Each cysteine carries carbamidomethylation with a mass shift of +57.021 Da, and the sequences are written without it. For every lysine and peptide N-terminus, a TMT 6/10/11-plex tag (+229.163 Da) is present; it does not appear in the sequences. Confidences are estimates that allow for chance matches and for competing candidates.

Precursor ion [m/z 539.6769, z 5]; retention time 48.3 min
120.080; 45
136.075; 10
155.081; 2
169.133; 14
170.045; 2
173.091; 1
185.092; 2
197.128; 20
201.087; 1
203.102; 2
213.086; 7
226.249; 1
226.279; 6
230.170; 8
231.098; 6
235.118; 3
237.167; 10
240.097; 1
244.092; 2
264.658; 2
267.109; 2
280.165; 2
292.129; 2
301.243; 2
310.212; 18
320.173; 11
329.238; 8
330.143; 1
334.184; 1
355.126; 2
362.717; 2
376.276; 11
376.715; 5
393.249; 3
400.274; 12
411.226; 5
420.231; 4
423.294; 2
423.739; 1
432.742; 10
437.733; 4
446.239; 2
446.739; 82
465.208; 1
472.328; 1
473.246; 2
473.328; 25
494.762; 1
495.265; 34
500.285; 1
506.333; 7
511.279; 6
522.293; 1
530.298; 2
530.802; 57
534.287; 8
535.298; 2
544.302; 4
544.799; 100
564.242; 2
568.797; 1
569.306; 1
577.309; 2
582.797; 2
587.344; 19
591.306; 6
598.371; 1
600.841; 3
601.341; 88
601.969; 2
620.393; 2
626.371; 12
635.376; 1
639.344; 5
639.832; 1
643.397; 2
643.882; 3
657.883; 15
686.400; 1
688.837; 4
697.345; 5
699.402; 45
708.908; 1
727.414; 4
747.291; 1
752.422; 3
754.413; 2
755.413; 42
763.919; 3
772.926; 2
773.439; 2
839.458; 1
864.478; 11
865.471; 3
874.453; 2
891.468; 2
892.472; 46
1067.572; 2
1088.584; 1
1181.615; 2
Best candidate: GSHQISLDNPDYQQDFFPK
P(correct): 0.99
Other possibilities: n/a
Share of listed intensity explained: 22%
Cleavages seen: 11 of 18
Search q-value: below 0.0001
Observed mass: 2693.348 Da
Order taken from the database: G1-H3, L7-D8, Y12-F16
What each peak is:
| m/z | ion |
|---|---|
| 120.08 | F immonium |
| 136.08 | Y immonium |
| 230.17 | intact tag |
| 237.17 | y2++ |
| 320.17 | b4++ |
| 376.28 | y1 |
| 376.72 | b5++ |
| 411.23 | b6-H2O++ |
| 420.23 | b6++ |
| 432.74 | y5-H2O++ |
| 473.33 | y2 |
| 511.28 | b3 |
| 534.29 | b8++ |
| 582.80 | b9-NH3++ |
| 591.31 | b9++ |
| 620.39 | y3 |
| 639.34 | b4 |
| 639.83 | b10++ |
| 688.84 | b11-NH3++ |
| 697.35 | b11++ |
| 747.29 | internal-PDYQQD |
| 752.42 | b5 |
| 839.46 | b6 |
| 864.48 | y5-H2O |
| 865.47 | y5-NH3 |
| 1067.57 | b8 |
| 1181.62 | b9 |

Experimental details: Species of origin: Homo sapiens. Conditions of this sample: strain: SaOS-2; material: osteosarcoma cells; tmt mix: MST4 overexpression and empty vector control, three replicates each. The protease used was trypsin. Spectra were recorded on Orbitrap Fusion using HCD fragmentation.